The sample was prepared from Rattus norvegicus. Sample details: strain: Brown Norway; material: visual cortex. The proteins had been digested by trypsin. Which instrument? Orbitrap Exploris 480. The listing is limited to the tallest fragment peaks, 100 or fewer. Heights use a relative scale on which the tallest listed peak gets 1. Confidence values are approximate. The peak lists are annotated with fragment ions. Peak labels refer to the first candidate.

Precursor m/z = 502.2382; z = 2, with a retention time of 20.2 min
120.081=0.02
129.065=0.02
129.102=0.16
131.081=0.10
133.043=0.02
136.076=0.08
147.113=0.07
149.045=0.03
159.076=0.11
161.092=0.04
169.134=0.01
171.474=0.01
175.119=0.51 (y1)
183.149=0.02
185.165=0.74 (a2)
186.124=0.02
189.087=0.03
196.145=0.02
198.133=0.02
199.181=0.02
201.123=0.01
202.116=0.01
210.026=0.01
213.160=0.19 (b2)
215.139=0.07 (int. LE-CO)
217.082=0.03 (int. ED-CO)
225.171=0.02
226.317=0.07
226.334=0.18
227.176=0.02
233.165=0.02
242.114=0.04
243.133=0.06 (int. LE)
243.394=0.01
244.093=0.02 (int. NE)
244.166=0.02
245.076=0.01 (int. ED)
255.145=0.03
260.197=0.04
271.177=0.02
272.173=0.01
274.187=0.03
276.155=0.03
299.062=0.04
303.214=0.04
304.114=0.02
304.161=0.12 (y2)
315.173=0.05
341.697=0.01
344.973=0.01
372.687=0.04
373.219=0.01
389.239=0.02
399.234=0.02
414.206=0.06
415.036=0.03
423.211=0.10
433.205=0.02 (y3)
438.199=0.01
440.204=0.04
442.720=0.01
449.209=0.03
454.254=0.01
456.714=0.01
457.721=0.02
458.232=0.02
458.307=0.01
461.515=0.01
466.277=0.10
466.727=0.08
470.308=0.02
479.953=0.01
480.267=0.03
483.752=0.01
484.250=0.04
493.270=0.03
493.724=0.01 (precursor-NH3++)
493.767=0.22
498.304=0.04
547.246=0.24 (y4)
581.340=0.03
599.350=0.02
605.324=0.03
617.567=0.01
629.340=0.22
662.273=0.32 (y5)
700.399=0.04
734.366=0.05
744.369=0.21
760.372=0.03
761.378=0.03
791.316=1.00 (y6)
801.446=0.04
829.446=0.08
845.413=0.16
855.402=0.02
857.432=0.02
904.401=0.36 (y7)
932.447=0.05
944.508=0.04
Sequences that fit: {"VLEDNEER": "99%"}
Modified residues: none | Monoisotopic mass: 1002.4618 Da | Cleavages seen: 7 of 7 | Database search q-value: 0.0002 | Taxon: Rattus norvegicus | Measured neutral mass: 1002.462 Da | Order not fixed by the main ion series: none